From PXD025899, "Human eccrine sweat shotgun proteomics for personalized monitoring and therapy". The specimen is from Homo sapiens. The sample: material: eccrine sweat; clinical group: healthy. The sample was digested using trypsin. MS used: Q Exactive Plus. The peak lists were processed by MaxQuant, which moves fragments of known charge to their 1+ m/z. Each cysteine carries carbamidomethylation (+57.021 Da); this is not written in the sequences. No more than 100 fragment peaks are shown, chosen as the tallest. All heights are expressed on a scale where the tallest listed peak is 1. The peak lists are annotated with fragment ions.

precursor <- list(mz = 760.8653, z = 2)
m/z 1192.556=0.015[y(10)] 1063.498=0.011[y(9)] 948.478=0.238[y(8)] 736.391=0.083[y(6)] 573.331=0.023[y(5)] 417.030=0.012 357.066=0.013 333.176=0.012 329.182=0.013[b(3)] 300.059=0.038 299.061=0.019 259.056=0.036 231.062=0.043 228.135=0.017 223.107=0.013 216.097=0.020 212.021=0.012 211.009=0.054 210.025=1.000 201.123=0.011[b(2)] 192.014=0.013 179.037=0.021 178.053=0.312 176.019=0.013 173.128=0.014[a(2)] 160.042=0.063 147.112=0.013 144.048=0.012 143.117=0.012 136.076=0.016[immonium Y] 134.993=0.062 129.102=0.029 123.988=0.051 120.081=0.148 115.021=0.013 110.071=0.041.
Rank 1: LSQEDPDYGIRDL - 99%
PTMs: none
Monoisotopic mass: 1519.7155 Da
Precursor mass error: +0.4 ppm
Matched intensity: 17%
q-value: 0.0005
Protein: Catalase (CAT, P04040)
Organism: Homo sapiens
Observed mass: 1519.716 Da
Order not fixed by the main ion series: L1-S2, P6-D7, G9-L13